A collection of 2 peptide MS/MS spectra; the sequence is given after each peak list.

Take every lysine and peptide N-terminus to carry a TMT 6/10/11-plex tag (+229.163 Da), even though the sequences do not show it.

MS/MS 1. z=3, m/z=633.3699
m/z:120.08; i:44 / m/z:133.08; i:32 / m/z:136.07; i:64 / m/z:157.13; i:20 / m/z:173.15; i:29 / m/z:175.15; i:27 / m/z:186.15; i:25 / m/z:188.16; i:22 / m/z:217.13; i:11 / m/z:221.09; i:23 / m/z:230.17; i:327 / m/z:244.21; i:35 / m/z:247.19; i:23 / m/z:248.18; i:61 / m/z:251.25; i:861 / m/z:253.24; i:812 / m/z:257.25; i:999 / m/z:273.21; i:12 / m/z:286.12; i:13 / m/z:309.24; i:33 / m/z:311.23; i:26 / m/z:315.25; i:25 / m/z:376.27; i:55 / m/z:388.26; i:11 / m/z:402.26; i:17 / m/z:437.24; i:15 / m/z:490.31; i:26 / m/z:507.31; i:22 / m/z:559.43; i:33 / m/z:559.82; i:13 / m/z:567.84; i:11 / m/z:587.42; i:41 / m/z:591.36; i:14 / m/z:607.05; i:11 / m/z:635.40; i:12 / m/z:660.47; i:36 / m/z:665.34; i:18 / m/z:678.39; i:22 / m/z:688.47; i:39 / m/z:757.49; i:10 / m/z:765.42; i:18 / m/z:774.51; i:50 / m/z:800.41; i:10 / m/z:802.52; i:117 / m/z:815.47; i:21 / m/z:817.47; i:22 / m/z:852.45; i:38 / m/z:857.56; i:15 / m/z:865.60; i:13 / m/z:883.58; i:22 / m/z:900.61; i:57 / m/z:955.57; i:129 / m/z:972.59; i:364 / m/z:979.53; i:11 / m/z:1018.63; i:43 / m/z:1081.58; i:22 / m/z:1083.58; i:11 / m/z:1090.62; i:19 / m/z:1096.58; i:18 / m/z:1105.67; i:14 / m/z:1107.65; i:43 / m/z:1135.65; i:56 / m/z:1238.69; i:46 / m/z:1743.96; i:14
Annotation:
  230.17 intact tag
  802.52 b3
  376.27 y1
  774.51 a3
  120.08 immonium F
  587.42 b1
  688.47 b2
  852.45 y6
  660.47 a2
  559.43 a1
  490.31 y2
  678.39 y4
  1096.58 y8
  765.42 y5
  591.36 y3
Putative peptide: KTNPFSSSTNK [90%]

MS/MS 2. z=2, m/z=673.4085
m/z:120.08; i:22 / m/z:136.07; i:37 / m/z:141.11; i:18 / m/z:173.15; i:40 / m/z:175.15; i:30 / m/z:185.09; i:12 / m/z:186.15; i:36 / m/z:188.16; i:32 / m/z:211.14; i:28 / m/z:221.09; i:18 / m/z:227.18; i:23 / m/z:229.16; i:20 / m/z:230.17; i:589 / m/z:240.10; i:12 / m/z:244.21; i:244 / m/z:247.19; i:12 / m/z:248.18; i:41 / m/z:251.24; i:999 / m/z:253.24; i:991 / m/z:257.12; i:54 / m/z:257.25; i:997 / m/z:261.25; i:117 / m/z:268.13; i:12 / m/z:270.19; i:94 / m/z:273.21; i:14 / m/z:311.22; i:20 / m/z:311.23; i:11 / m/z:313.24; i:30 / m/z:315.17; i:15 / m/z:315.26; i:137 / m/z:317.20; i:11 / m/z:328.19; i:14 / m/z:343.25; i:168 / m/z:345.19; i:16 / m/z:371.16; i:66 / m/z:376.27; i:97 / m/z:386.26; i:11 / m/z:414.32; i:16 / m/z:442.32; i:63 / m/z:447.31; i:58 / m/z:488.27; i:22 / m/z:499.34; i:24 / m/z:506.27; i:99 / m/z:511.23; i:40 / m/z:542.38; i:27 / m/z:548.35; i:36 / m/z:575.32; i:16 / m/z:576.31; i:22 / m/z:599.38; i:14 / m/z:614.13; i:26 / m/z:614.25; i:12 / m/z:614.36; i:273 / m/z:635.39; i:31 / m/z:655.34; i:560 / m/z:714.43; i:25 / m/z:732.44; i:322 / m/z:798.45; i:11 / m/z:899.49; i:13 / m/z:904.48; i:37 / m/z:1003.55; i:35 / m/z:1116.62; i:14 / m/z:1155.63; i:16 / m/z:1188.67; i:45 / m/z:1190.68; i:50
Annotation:
  230.17 intact tag
  732.44 y5
  614.36 b4
  343.25 b1
  315.26 a1
  376.27 y1
  442.32 b2
  447.31 y2
  904.48 y7
  548.35 y3
  1003.55 y8
  635.39 y4
  714.43 y5-H2O
  499.34 b3
  414.32 a2
  899.49 b7
  798.45 b6
Putative peptide: IVGDPSTAK [99%]

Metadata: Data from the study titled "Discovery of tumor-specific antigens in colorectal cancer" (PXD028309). Sample organism: Homo sapiens. Digestion: trypsin. Note that the instrument was Orbitrap Exploris 480.